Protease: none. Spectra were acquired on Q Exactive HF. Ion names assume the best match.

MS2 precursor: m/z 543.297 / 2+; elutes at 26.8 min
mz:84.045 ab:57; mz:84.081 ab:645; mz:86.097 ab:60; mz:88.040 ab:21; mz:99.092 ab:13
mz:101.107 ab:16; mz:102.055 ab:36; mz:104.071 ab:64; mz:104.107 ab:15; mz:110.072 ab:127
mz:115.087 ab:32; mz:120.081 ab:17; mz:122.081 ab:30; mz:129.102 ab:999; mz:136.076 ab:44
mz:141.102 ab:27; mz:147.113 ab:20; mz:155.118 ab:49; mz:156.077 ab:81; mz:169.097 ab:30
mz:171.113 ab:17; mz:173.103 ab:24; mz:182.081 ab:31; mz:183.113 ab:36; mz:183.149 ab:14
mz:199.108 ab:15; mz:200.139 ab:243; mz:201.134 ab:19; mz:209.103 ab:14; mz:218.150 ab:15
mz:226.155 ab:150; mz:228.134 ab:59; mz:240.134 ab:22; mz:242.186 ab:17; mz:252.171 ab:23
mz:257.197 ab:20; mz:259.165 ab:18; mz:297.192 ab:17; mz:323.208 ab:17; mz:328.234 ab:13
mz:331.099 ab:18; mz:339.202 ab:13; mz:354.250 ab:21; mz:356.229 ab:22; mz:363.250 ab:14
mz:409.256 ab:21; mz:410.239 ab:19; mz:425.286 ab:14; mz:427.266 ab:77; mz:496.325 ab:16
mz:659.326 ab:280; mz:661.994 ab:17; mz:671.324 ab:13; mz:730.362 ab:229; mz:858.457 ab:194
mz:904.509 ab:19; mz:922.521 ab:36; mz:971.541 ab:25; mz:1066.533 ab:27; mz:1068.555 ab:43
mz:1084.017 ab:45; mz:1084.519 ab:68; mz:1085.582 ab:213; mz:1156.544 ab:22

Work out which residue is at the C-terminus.
It is tyrosine (Y).

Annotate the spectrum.
- 182.081: y1 +Y
- 659.326: y5
- 730.362: y6 +A
- 858.457: y7 +K
- 971.541: y8 +L
- 228.134: b2 +NL
- 356.229: b3 +K
- 427.266: b4 +A
- 904.509: b8
- 339.202: b3-NH3
- 409.256: b4-H2O
- 410.239: b4-NH3
- 200.139: a2
- 328.234: a3
- 1085.582: parent
- 297.192: int KAP
- 84.081: K-NH3 immonium
- 86.097: L/I immonium
- 101.107: K immonium
- 110.072: H immonium
- 136.076: Y immonium

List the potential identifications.
NLKAPSRHY
Estimated confidence: 0.99

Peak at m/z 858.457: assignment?
The ion observed at m/z 858.457 is y7. It represents the last 7 residues (KAPSRHY), charge 1+.

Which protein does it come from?
Intraflagellar transport protein 57 homolog (IFT57, Q9NWB7, Homo sapiens), residues 65 to 73.

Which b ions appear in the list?
b2, b3, b4 and b8.

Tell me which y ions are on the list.
y1, y5, y6, y7 and y8.